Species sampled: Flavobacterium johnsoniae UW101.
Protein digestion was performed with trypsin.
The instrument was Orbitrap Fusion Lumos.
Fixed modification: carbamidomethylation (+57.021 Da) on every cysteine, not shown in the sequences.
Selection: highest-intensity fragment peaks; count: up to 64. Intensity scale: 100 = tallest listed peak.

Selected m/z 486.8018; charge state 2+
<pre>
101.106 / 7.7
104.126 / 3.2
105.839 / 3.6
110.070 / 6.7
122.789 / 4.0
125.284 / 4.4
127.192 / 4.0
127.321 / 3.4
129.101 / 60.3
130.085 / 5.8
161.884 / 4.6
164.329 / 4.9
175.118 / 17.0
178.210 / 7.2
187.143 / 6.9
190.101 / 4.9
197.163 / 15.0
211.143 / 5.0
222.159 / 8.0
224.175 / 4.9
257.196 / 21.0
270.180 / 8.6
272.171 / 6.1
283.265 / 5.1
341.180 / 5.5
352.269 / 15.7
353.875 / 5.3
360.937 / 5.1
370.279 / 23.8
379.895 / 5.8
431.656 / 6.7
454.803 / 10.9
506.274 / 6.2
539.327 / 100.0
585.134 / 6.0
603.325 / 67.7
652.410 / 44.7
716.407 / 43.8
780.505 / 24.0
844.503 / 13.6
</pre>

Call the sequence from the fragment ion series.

A neutral mass of 971.589 Da follows from the precursor at m/z 486.8018 with charge 2+.

y series, C-terminal end first, starting from the mass of water plus a proton (19.018):
y1 175.118: +156.100 = R
y ion 506.274: +331.156 = a stretch of undetermined residues
y ion 603.325: +97.051 = P
y ion 716.407: +113.082 = L/I
y ion 844.503: +128.096 = K
From the last y ion to the whole peptide (MH+): 128.09 = K

From the N-terminus, the b series, with one proton (1.007) as its origin:
b2 257.196: +256.189 = possibly K + K
b3 370.279: +113.083 = L/I

Partial sequence: KKLP[331.156]R. Each L may be isoleucine.

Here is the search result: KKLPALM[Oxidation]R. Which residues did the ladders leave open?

331.156 = ALM[Oxidation] (calculated 331.157)
Calculated mass 971.595 Da; observed 971.589 Da.

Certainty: confident, 99%
Assignments: 101.106 [a1], 175.118 [y1], 257.196 [b2], 352.269 [b3-H2O], 370.279 [b3], 454.803 [precursor-CH4SO 2+], 506.274 [y4], 539.327 [y5-CH4SO], 603.325 [y5], 652.410 [y6-CH4SO], 716.407 [y6], 780.505 [y7-CH4SO], 844.503 [y7]